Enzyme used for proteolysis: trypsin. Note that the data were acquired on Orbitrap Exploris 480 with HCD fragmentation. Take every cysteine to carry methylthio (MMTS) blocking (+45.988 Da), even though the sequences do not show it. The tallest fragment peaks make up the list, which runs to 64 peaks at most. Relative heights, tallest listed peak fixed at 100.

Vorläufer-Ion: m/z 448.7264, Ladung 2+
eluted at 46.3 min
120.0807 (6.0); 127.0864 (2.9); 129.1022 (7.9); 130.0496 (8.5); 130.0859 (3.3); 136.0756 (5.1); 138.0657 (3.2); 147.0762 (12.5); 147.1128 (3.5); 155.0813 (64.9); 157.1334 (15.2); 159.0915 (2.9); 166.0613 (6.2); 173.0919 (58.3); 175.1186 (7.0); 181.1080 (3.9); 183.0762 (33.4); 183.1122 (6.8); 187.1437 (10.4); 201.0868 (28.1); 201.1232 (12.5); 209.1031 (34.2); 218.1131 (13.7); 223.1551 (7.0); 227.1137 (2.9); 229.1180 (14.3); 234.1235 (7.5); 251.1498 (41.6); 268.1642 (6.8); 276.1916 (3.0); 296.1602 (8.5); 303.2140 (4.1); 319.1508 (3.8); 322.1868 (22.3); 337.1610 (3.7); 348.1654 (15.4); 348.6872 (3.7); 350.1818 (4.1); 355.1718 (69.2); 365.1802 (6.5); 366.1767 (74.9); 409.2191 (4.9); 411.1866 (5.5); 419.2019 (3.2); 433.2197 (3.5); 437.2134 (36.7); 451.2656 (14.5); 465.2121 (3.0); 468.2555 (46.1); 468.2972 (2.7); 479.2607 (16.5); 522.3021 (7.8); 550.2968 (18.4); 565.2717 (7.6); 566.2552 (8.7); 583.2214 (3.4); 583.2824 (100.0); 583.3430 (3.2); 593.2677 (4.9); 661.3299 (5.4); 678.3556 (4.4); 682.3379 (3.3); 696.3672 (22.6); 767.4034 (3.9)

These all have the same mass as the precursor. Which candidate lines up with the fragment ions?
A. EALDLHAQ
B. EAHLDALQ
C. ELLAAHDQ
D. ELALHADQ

Pick A, EALDLHAQ. The number of matched b and y ions is 9 for A, 7 for B, 2 for C and 3 for D.

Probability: 99%
Ion assignments: 130.0496 = y1-NH3 | 147.0762 = y1 | 173.0919 = a2 | 181.1080 = internal HA-CO | 183.0762 = b2-H2O | 201.0868 = b2 | 201.1232 = internal LD-CO | 209.1031 = internal HA | 218.1131 = y2 | 223.1551 = internal LH-CO | 229.1180 = internal LD | 251.1498 = internal LH | 296.1602 = b3-H2O | 322.1868 = internal LHA | 337.1610 = y3-H2O | 348.6872 = y6^2 | 355.1718 = y3 | 366.1767 = internal DLH | 411.1866 = b4-H2O | 437.2134 = internal DLHA | 468.2555 = y4 | 479.2607 = internal LDLH | 565.2717 = y5-H2O | 566.2552 = y5-NH3 | 583.2824 = y5 | 661.3299 = b6-H2O | 678.3556 = y6-H2O | 696.3672 = y6 | 767.4034 = y7